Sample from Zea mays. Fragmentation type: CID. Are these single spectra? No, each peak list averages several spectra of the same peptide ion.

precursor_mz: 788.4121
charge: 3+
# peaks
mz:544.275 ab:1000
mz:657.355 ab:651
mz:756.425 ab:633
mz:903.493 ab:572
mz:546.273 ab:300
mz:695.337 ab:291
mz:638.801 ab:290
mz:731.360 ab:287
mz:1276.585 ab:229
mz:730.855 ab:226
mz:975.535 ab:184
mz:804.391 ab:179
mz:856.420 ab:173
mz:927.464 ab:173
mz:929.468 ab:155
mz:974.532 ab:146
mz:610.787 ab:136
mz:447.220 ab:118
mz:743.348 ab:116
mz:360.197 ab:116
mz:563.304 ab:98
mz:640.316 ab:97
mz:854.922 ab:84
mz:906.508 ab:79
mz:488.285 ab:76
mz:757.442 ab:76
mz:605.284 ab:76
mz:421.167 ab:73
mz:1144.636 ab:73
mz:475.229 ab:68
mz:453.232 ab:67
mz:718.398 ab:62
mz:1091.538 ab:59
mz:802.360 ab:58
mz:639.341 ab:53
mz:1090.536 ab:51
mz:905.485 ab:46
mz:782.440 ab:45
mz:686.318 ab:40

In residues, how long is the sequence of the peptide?
A total of 23 residues.

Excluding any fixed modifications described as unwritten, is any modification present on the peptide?
Modifications to report: none.

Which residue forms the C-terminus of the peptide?
R, that is, arginine.

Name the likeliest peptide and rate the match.
* PVFMGPGGIAYEGLAFVLPSANR 99%

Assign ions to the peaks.
y5 = 544.275, y6 = 657.355, y7 = 756.425, y8 = 903.493, b13 = 1276.585, b9 = 856.420, b10 = 927.464, y9 = 974.532, y4 = 447.220, b8 = 743.348, y3 = 360.197, y6-NH3 = 640.316, int(AYEG) = 421.167, y11 = 1144.636, b4 = 475.229, b11 13C = 1091.538, y6-H2O = 639.341, b11 = 1090.536, b7 = 686.318

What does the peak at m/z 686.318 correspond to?
m/z 686.318 is assigned as b7, that is, the first 7 residues (PVFMGPG), charge 1+.